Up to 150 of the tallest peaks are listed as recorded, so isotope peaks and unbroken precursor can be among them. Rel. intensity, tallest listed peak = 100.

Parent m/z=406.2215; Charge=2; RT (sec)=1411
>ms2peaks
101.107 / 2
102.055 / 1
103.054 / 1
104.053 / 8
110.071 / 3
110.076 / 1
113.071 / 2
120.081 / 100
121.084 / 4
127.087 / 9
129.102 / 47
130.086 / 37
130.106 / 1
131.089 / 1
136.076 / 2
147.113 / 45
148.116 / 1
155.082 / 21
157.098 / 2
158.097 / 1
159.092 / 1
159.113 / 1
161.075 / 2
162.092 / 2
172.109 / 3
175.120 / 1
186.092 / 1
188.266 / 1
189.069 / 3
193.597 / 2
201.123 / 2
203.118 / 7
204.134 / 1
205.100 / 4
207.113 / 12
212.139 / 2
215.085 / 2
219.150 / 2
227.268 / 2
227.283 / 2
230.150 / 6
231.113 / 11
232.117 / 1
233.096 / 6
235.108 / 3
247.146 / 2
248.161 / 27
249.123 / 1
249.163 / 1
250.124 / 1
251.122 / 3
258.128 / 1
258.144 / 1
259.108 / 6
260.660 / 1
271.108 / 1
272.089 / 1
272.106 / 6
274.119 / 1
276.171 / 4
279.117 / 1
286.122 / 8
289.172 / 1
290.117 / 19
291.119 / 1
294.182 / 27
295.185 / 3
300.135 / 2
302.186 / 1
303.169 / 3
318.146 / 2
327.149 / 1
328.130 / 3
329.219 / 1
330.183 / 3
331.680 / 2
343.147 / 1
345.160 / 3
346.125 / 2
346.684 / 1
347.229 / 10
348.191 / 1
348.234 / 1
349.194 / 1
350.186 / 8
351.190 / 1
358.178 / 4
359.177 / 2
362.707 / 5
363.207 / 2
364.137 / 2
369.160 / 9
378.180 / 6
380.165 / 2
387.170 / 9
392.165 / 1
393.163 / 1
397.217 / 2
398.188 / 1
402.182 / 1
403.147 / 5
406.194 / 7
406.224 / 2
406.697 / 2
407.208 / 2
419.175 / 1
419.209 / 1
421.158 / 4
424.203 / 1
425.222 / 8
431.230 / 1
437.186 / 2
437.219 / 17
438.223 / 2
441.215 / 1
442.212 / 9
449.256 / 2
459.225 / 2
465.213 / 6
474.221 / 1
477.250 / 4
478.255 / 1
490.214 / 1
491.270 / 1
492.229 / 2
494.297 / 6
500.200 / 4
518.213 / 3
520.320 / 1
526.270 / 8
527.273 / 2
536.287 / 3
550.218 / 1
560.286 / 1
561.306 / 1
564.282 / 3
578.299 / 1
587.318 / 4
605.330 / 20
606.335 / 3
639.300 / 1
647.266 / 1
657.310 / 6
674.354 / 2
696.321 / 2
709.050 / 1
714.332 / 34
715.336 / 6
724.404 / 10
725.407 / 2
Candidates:
1. SFT(-h2o)FVTK (very likely)
Modified residues: dehydration on T3; Matched intensity: 48%; Backbone bonds with an ion: 6 of 6; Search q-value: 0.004; Order not fixed by the main ion series: none
Marked peaks: 147.11 (y1+), 248.16 (y2+), 347.23 (y3+), 494.30 (y4+), 289.17 (y5++), 724.40 (y6+), 362.71 (y6++), 235.11 (b2+), 318.15 (b3+), 465.21 (b4+), 564.28 (b5+), 129.10 (y1-H2O+), 130.09 (y1-NH3+), 230.15 (y2-H2O+), 329.22 (y3-H2O+), 300.14 (b3-H2O+), 207.11 (a2+), 437.22 (a4+), 536.29 (a5+), 397.22 (precursor-H2O++), 406.22 (precursor++), 330.18 (internal T(-h2o)FV), 348.19 (internal FVT), 378.18 (internal FT(-h2o)F), 431.23 (internal T(-h2o)FVT), 477.25 (internal FT(-h2o)FV), 101.11 (imm K), 120.08 (imm F), 121.08 (imm F isotope), 130.11 (y1-H2O+ isotope), 131.09 (y1-NH3+ isotope), 148.12 (y1+ isotope), 249.16 (y2+ isotope), 348.23 (y3+ isotope), 363.21 (y6++ isotope), 438.22 (a4+ isotope), 478.26 (internal FT(-h2o)FV isotope), 725.41 (y6+ isotope)

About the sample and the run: Digest: trypsin. Peptide fragmentation: HCD.